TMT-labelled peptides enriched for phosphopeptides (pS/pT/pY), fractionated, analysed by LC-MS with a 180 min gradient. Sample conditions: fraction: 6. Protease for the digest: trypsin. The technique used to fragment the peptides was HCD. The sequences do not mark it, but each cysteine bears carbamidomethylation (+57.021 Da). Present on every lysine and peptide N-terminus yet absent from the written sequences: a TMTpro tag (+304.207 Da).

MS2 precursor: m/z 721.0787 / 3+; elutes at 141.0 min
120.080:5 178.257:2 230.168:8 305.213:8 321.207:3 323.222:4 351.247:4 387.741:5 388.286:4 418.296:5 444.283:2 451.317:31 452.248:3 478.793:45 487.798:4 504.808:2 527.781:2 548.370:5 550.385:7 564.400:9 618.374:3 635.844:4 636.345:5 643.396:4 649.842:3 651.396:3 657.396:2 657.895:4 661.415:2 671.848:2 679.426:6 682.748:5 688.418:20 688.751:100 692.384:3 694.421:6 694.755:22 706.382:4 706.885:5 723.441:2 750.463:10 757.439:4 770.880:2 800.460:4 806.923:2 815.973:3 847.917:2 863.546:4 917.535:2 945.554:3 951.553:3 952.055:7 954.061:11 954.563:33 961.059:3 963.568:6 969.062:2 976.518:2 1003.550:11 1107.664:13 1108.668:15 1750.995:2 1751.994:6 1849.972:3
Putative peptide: LAERLS(+79.97)PFLAEVK
Probability correct: 99%
Modifications: phosphorylation on S6; Molecular formula: C84[13C]14H164N19[15N]4O28P; Calculated mass: 2160.2205 Da; Share of listed intensity explained: 39%; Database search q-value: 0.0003; Observed mass: 2160.214 Da
Annotated peaks: 120.080 imm(F); 305.213 whole tag; 387.741 b4++; 418.296 b1; 444.283 b5++; 451.317 y1; 478.793 b6-H3PO4++; 527.781 b6++; 550.385 y2; 618.374 b3; 649.842 b8++; 657.396 b9-H3PO4++; 661.415 y3-H2O; 679.426 y3; 688.418 precursor-H3PO4+++; 706.382 b9++; 706.885 b9++ M+1; 723.441 y10-H3PO4++; 750.463 y4; 863.546 y5; 1107.664 y7; 1108.668 y7 M+1